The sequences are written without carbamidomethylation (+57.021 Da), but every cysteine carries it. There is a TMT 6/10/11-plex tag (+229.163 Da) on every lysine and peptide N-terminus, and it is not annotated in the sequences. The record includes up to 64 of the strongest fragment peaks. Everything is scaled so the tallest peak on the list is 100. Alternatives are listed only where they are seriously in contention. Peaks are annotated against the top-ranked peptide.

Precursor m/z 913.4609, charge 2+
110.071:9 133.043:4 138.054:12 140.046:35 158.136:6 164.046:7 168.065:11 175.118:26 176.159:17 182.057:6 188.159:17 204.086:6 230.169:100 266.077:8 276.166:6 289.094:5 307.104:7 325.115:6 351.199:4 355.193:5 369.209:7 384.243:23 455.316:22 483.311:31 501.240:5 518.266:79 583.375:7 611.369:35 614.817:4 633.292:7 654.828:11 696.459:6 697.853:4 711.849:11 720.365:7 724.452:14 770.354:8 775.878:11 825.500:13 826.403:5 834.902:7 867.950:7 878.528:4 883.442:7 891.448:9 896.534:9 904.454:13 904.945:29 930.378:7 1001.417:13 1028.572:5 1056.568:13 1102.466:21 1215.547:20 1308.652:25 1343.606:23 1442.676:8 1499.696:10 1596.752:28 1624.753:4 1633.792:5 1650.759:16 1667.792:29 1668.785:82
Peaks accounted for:
ion	m/z
y1 +R	175.118
y2 +T	276.166
y4 +NQ	518.266
y5 +D	633.292
y6 +H	770.354
y7 +C	930.378
y8 +A	1001.417
y9 +T	1102.466
y10 +L	1215.547
y11 +Q	1343.606
y12 +V	1442.676
y13 +G	1499.696
b2 +PG	384.243
b3 +V	483.311
b4 +Q	611.369
b5 +L	724.452
b6 +T	825.500
b7 +A	896.534
b8 +C	1056.568
b10 +HD	1308.652
b10^2	654.828
b11^2 +N	711.849
b12^2 +Q	775.878
b13^2 +T	826.403
y4-NH3	501.240
b7-H2O	878.528
b13-H2O	1633.792
a3	455.316
a4	583.375
a5	696.459
a8	1028.572
p-H2O^2	904.454
p-NH3^2	904.945
imm. H	110.071
imm. C(cam)	133.043
cleaved tag	230.169
Leading candidate: PGVQLTACHDNQTR [very high]
Chemical formula: C72[13C]4H125N24[15N]O25S | Theoretical neutral mass: 1824.9104 Da | Mass error: -1.7 ppm | Intensity explained: 64% | Bond coverage: 13 of 13 | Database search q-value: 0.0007 | Protein: Lethal giant larvae homologue 2 domain-containing protein (NEMVEDRAFT_v1g85009, A7RKR7) | Precursor neutral mass: 1824.907 Da | Order taken from the database: none

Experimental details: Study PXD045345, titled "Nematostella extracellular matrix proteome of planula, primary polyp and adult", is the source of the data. Taxon: Nematostella vectensis. Sample conditions: material: decellularized mesoglea (extracellular matrix). The proteins had been digested by trypsin. Instrument | Q Exactive.